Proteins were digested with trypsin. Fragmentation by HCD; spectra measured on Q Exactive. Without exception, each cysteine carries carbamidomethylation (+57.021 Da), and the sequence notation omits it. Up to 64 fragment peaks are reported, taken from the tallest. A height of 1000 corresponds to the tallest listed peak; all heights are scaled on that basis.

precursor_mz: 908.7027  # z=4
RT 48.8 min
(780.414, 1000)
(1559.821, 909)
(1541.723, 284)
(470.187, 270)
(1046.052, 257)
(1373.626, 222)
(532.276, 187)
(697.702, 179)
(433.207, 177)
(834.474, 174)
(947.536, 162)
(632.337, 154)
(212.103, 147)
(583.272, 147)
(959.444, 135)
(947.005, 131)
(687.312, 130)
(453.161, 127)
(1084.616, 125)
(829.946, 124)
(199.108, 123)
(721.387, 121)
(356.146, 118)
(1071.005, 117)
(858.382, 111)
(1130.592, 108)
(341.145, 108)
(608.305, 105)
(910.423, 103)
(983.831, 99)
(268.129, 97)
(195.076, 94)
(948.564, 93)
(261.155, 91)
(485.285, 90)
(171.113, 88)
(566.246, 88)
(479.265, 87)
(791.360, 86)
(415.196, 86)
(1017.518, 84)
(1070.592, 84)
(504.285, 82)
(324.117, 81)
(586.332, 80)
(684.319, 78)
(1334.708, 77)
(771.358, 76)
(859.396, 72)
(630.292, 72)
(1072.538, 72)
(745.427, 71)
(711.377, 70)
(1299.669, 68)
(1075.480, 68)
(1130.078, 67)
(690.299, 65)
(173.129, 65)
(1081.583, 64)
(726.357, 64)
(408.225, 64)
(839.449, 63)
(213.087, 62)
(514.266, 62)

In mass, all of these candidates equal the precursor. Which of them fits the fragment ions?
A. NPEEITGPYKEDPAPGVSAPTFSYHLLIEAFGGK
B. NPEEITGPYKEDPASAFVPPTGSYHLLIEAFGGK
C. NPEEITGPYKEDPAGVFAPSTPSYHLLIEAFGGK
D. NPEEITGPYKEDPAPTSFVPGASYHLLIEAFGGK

NPEEITGPYKEDPAPTSFVPGASYHLLIEAFGGK, labeled D. Compare the matched b and y ions: 21 for A, 21 for B, 21 for C and 23 for D.

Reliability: firm, 99%
Ion assignments:
- 171.11: internal PT-28
- 195.08: b2-17
- 199.11: internal PT
- 212.10: b2
- 213.09: internal DP
- 261.16: y3
- 324.12: b3-17
- 341.15: b3
- 356.15: internal PEE
- 408.23: y4
- 433.21: internal PTSF
- 453.16: b4-17
- 470.19: b4
- 479.27: y5
- 532.28: internal PTSFV
- 566.25: b5-17
- 583.27: b5
- 608.31: y6
- 684.32: b6
- 687.31: b12(2+)
- 697.70: y20(3+)
- 721.39: y7
- 771.36: b14(2+)
- 780.41: y15(2+)
- 829.95: y16(2+)
- 834.47: y8
- 947.01: y18(2+)
- 1046.05: y20(2+)
- 1084.62: y10
- 1334.71: y12
- 1373.63: b12
- 1541.72: b14
- 1559.82: y15